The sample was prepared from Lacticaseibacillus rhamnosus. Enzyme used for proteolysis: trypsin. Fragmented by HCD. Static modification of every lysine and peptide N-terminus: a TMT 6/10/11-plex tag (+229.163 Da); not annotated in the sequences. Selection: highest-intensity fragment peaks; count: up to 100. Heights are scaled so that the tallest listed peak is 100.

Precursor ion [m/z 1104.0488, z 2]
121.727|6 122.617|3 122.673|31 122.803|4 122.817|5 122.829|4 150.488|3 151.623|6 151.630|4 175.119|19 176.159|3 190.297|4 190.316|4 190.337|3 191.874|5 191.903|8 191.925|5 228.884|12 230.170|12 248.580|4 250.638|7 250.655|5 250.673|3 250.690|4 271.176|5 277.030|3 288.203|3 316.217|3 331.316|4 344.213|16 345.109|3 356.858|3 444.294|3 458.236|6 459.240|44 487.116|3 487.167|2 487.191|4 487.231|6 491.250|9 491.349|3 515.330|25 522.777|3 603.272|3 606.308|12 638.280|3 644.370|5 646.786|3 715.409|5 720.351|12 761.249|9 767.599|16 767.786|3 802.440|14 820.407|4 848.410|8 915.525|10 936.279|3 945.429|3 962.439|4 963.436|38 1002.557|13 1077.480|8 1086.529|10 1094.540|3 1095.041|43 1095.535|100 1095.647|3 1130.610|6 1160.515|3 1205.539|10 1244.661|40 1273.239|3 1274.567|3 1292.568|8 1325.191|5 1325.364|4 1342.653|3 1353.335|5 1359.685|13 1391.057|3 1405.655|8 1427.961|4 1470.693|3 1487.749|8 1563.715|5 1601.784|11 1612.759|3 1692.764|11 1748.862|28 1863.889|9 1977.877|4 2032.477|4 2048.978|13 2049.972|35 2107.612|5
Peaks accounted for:
y1 +R 175.119
y2 +L 288.203
y4 +GV 444.294
y5 +A 515.330
y6 +E 644.370
y7 +A 715.409
y8 +S 802.440
y9 +L 915.525
y10 +S 1002.557
y11 +Q 1130.610
y12 +N 1244.661
y13 +D 1359.685
y14 +Q 1487.749
y15 +N 1601.784
y16 +F 1748.862
y17 +D 1863.889
b1 +N 344.213
b2 +D 459.240
b3 +F 606.308
b4 +N 720.351
b5 +Q 848.410
b6 +D 963.436
b7 +N 1077.480
b8 +Q 1205.539
b9 +S 1292.568
b10 +L 1405.655
b12 +SA 1563.715
b13 +E 1692.764
y2-NH3 271.176
y13-NH3 1342.653
b6-H2O 945.429
b9-H2O 1274.567
a1 316.217
precursor-H2O(2+) 1095.041
precursor-NH3(2+) 1095.535
whole tag 230.170
Candidates, best first:
1. NDFNQDNQSLSAEAGVLR	99%
Formula: C89[13C]4H148N27[15N]O34 | Intensity explained: 63% | Bonds covered: 16 of 17 | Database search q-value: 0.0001 | Neutral mass: 2206.083 Da